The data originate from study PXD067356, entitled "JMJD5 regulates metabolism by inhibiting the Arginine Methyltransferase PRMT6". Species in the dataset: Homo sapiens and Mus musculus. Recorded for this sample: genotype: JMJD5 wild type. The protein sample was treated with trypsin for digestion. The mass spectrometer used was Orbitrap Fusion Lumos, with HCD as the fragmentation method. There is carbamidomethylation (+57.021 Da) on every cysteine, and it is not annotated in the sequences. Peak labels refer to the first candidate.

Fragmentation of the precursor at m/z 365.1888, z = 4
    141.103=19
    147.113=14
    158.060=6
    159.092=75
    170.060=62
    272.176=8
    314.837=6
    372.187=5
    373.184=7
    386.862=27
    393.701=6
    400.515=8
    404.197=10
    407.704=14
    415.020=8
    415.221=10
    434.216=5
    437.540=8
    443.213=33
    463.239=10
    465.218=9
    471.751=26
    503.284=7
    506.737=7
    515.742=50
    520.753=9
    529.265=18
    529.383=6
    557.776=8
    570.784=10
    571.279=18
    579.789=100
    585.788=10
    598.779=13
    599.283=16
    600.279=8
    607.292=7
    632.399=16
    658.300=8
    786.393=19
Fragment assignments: 147.113 (y1); 404.197 (y3); 786.393 (y6); 393.701 (y6 2+); 471.751 (y7 2+); 314.837 (y7 3+); 529.265 (y8 2+); 579.789 (y9 2+); 386.862 (y9 3+); 463.239 (y7-NH3 2+); 520.753 (y8-NH3 2+); 570.784 (y9-H2O 2+); 571.279 (y9-NH3 2+); 272.176 (a2); 373.184 (internal TDR); 159.092 (Imm-W)
Potential peptides:
1. IWTDRPERPCK 0.99
Formula: C63H100N20O18S | Calculated monoisotopic mass: 1456.7245 Da | Share of listed intensity explained: 51% | Bonds covered: 6 of 10 | Precursor neutral mass: 1456.726 Da | Residues the ladder does not order: I1-W2, P6-R8, P9-C10